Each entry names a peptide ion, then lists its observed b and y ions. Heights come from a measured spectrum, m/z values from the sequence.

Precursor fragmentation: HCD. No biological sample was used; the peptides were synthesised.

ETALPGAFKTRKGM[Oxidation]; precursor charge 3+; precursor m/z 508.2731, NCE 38
166.0532=50 <y1>
223.0747=20 <y2>
231.0975=50 <b2>
302.1347=50 <b3>
351.1697=20 <y3>
368.7104=30 <y6 2+>
442.2446=80 <y7 2+>
477.7631=100 <y8 2+>
506.2738=310 <y9 2+>
507.2708=40 <y4>
554.8002=999 <y10 2+>
608.3185=130 <y5>
611.3423=50 <y11 2+>
646.8608=20 <y12 2+>
736.4134=90 <y6>
883.4818=70 <y7>
954.5189=20 <y8>
1011.5404=50 <y9>
1108.5931=30 <y10>

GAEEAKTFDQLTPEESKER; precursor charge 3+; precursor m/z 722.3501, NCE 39
129.0659=190 <b2>
175.1190=280 <y1>
258.1085=110 <b3>
304.1616=50 <y2>
387.1510=60 <b4>
432.2565=40 <y3>
437.7169=230 <y7 2+>
458.1881=70 <b5>
475.2167=20 <b9 2+>
488.2407=30 <y8 2+>
519.2885=230 <y4>
586.2831=40 <b6>
648.3311=310 <y5>
687.3308=80 <b7>
759.3596=40 <b14 2+>
777.3737=230 <y6>
834.3992=40 <b8>
874.4265=999 <y7>
931.4443=110 <b17 2+>
949.4261=110 <b9>
975.4742=170 <y8>
1077.4847=70 <b10>
1088.5582=50 <y9>
1216.6168=10 <y10>
1331.6438=10 <y11>

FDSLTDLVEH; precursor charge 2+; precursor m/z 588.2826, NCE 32
156.0768=649 <y1>
263.1026=999 <b2>
285.1194=729 <y2>
350.1347=430 <b3>
612.2988=360 <y5>
713.3464=899 <y6>
826.4305=180 <y7>
913.4625=709 <y8>
1028.4895=300 <y9>

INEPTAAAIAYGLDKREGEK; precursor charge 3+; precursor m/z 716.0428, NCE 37
228.1343=999 <b2>
357.1768=170 <b3>
516.2776=110 <y9 2+>
597.8093=90 <y10 2+>
618.3206=200 <y5>
633.3279=230 <y11 2+>
689.8699=120 <y12 2+>
725.3884=180 <y13 2+>
746.4155=639 <y6>
760.9070=110 <y14 2+>
796.4255=250 <y15 2+>
846.9494=130 <y16 2+>
861.4424=160 <y7>
895.4758=350 <y17 2+>
952.5098=100 <b10>
974.5266=80 <y8>
1031.5480=360 <y9>
1194.6113=370 <y10>
1265.6484=709 <y11>
1378.7325=270 <y12>
1449.7697=120 <y13>
1520.8068=110 <y14>

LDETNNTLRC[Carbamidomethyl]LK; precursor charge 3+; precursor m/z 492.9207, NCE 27
147.1128=70 <y1>
229.1183=120 <b2>
260.1969=50 <y2>
452.7553=20 <y7 2+>
509.7768=90 <y8 2+>
560.3006=200 <y9 2+>
624.8219=490 <y10 2+>
682.3354=999 <y11 2+>
689.4127=20 <y5>
790.4604=20 <y6>

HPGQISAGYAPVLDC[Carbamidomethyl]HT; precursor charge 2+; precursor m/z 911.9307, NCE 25
235.1190=260 <b2>
257.1244=50 <y2>
417.1551=60 <y3>
532.1820=40 <y4>
533.2831=20 <b5>
645.2661=40 <y5>
691.3522=10 <b7>
748.3737=10 <b8>
841.3873=90 <y7>
843.4012=240 <y16 2+>
852.4016=50 <b16 2+>
912.4244=999 <y8>
982.4741=60 <b10>
1075.4877=10 <y9>
1132.5092=30 <y10>
1178.5953=20 <b12>
1203.5463=10 <y11>
1290.5784=30 <y12>
1291.6793=20 <b13>
1406.7063=20 <b14>
1566.7369=20 <b15>
1588.7424=90 <y15>